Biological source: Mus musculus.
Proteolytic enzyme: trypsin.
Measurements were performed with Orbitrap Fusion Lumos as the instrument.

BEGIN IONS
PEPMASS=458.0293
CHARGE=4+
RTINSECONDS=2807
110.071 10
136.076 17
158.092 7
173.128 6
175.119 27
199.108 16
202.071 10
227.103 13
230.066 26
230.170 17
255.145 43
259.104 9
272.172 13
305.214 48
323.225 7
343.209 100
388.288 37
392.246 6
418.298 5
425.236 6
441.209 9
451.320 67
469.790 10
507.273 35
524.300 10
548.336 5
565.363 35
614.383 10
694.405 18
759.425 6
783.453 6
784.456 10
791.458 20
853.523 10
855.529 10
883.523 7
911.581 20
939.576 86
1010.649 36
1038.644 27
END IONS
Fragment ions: 305.214 is whole tag, 392.246 is b1, 451.320 is y1, 507.273 is b2, 548.336 is y2-NH3, 565.363 is y2, 694.405 is y3, 791.458 is y4, 911.581 is a3, 939.576 is b3, 1010.649 is a4, 1038.644 is b4
Sequence: [+304.2071]-SDK[+304.2071]VPENK[+304.2071]
How sure: high, 99%
Next best: none
Elemental formula: C62[13C]21H140N14[15N]6O24
Precursor mass error: +0.3 ppm
Matched intensity: 47%
Bond coverage: 7 of 7
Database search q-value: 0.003
Neutral mass: 1828.088 Da
Residues whose order the peaks leave open: none